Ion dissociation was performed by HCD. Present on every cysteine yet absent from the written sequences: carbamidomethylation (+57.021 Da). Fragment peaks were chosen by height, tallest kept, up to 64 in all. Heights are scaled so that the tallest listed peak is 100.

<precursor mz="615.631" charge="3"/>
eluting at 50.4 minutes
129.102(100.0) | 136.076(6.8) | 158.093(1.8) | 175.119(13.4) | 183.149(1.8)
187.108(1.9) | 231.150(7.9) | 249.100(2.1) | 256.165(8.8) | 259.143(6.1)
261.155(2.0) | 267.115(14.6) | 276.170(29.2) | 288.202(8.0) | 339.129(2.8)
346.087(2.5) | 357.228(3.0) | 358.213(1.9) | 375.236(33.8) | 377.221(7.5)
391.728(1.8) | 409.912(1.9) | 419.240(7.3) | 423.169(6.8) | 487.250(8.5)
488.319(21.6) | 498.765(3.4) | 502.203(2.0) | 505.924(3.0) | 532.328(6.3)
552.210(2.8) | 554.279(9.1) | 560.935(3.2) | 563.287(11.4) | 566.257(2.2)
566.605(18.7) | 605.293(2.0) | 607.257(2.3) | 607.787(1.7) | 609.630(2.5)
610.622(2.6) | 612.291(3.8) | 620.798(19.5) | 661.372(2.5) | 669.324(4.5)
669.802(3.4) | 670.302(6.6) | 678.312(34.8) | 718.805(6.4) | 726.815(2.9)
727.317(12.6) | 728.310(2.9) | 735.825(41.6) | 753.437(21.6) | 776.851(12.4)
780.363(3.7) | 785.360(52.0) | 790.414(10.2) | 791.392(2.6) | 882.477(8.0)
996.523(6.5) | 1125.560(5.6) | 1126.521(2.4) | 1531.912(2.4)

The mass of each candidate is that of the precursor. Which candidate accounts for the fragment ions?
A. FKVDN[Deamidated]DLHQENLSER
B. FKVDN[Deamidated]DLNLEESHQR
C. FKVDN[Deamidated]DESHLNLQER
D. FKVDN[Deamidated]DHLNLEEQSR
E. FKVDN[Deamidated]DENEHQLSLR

E.

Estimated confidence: confident, 99%
Annotated peaks:
y(1)	175.119
y(2)	288.202
y(4)	488.319
y(6)	753.437
y(6)^2	377.221
y(7)	882.477
y(8)	996.523
y(8)^2	498.765
y(9)	1125.560
y(9)^2	563.287
y(10)^2	620.798
y(11)^2	678.312
y(13)^2	785.360
y(14)^3	566.605
b(2)	276.170
b(3)	375.236
b(5)	605.293
b(12)^2	735.825
y(1)-NH3	158.093
y(9)-H2O^2	554.279
y(10)-NH3^2	612.291
y(11)-NH3^2	669.802
y(13)-NH3^2	776.851
b(2)-NH3	259.143
b(3)-H2O	357.228
b(3)-NH3	358.213
b(12)-NH3^2	727.317
precursor-H2O^3	609.630
DN[Deamidated]D internal	346.087